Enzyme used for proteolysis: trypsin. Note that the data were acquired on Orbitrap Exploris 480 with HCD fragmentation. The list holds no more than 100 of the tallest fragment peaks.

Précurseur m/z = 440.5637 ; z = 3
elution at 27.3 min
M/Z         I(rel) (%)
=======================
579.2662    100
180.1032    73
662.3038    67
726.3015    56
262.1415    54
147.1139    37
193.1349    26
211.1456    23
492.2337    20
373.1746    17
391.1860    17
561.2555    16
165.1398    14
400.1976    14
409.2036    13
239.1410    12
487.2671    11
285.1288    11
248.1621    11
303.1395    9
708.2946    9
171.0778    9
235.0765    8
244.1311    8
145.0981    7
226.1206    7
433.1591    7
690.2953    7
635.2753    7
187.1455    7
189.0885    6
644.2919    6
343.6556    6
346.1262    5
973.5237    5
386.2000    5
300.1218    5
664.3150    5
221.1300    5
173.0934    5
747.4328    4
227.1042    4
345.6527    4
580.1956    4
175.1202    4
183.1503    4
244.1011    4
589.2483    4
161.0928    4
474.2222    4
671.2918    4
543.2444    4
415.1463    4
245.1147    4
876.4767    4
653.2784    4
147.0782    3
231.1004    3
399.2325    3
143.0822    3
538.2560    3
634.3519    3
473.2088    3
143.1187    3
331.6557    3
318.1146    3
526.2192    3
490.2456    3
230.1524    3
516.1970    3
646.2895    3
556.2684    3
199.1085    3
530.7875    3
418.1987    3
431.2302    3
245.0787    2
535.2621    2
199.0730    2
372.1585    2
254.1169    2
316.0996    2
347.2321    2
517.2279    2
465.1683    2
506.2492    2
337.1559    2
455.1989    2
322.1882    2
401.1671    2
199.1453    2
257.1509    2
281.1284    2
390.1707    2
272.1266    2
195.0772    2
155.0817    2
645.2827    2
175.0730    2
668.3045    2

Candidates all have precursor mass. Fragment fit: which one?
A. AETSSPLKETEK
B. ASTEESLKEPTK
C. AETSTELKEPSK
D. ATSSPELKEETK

Choose D, ATSSPELKEETK.

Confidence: high, 99%
Interpreted peaks: 145.0981 is a2+, 147.1139 is y1+, 155.0817 is b2-H2O+, 173.0934 is b2+, 180.1032 is y3-H2O++, 230.1524 is y2-H2O+, 245.1147 is y4-NH3++, 248.1621 is y2+, 487.2671 is y8++, 506.2492 is y4+, 530.7875 is y9++, 634.3519 is y5+, 747.4328 is y6+, 876.4767 is y7+, 973.5237 is y8+